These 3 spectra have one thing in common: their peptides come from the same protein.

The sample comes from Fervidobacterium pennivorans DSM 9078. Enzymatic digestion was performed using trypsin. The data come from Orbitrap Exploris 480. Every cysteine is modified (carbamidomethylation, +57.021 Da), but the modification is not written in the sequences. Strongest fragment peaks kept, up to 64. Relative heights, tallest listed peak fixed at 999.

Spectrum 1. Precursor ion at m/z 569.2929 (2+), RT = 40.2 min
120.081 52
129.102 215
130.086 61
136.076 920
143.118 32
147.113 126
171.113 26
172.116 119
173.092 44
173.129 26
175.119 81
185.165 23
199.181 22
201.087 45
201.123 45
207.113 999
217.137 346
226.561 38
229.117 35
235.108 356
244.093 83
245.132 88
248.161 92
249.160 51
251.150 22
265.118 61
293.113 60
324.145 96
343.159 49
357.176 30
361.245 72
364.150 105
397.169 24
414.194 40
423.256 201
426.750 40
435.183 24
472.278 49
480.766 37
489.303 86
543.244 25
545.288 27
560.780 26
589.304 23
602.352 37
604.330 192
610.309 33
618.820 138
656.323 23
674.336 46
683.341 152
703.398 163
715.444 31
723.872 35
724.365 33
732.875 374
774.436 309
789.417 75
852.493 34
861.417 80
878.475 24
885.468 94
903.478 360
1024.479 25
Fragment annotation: 147.113 -> y1 +K; 248.161 -> y2 +T; 361.245 -> y3 +L; 489.303 -> y4 +Q; 604.330 -> y5 +D; 703.398 -> y6 +V; 774.436 -> y7 +A; 903.478 -> y8 +E; 235.108 -> b2 +AY; 364.150 -> b3 +E; 435.183 -> b4 +A; 129.102 -> y1-18; 130.086 -> y1-17; 472.278 -> y4-17; 885.468 -> y8-18; 207.113 -> a2; 560.780 -> parent-17(2+); 143.118 -> internal AV-28; 171.113 -> internal AV; 173.092 -> internal EA-28; 201.087 -> internal EA; 244.093 -> internal DQ; 265.118 -> internal YE-28; 293.113 -> internal YE; 343.159 -> internal VDQ; 357.176 -> internal DQL; 136.076 -> imm(Y)
Putative peptide: AYEAVDQLTK (confidence 99%)

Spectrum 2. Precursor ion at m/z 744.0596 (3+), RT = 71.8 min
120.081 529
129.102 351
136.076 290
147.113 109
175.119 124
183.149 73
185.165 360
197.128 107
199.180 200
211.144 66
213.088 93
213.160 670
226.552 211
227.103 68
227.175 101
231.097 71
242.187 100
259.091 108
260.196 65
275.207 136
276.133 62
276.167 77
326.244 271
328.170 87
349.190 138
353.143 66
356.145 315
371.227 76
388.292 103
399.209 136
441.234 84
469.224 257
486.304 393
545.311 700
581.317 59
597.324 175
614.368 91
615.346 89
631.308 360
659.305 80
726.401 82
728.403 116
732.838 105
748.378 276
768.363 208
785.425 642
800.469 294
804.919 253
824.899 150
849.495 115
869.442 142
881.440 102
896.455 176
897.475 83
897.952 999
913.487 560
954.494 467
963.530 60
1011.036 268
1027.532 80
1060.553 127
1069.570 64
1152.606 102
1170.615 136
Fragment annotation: 175.119 -> y1 +R; 276.167 -> y2 +T; 486.304 -> y4 +PL; 614.368 -> y5 +Q; 728.403 -> y6 +N; 785.425 -> y7 +G; 913.487 -> y8 +Q; 1060.553 -> y9 +F; 242.187 -> b2 +KL; 800.469 -> b8; 1069.570 -> b11 +PDG; 1170.615 -> b12 +T; 896.455 -> y8-17; 1152.606 -> b12-18; 371.227 -> internal GILS; 120.081 -> imm(F)
Putative peptide: KLGILSGMPDGTFQGNQPLTR (confidence 99%)

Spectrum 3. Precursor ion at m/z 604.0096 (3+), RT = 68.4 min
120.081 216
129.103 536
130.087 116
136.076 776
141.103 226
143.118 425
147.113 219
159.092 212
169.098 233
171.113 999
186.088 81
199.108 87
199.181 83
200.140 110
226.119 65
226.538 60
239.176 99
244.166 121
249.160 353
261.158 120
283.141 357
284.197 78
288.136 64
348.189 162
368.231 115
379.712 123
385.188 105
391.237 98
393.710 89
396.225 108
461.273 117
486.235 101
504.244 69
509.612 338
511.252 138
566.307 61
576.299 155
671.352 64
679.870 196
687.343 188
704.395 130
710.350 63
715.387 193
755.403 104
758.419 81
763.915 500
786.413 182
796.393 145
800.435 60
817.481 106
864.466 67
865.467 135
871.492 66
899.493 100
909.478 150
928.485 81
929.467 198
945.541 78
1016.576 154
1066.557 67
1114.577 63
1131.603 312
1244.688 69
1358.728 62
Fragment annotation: 147.113 -> y1 +K; 261.158 -> y2 +N; 348.189 -> y3 +S; 461.273 -> y4 +I; 576.299 -> y5 +D; 704.395 -> y6 +K; 817.481 -> y7 +L; 945.541 -> y8 +Q; 1016.576 -> y9 +A; 1131.603 -> y10 +D; 566.307 -> y10(2+); 1244.688 -> y11 +I; 1358.728 -> y12 +N; 679.870 -> y12(2+); 715.387 -> y13(2+) +A; 763.915 -> y14(2+) +P; 509.612 -> y14(3+); 171.113 -> b2 +VA; 284.197 -> b3 +L; 129.103 -> y1-18; 130.087 -> y1-17; 1114.577 -> y10-17; 671.352 -> y12-17(2+); 755.403 -> y14-17(2+); 143.118 -> a2; 141.103 -> internal PA-28; 169.098 -> internal PA; 186.088 -> internal AN; 283.141 -> internal PAN; 396.225 -> internal LPAN; 511.252 -> internal PANID
Putative peptide: VALPANIDAQLKDISNK (confidence 99%)

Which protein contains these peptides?
S-layer protein (Ferpe_1133, H9UCJ1).

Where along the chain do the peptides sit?
AYEAVDQLTK (32-41), KLGILSGMPDGTFQGNQPLTR (41-61), VALPANIDAQLKDISNK (99-115).

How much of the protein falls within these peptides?
Residue count: 47 covered of 469 total (10%).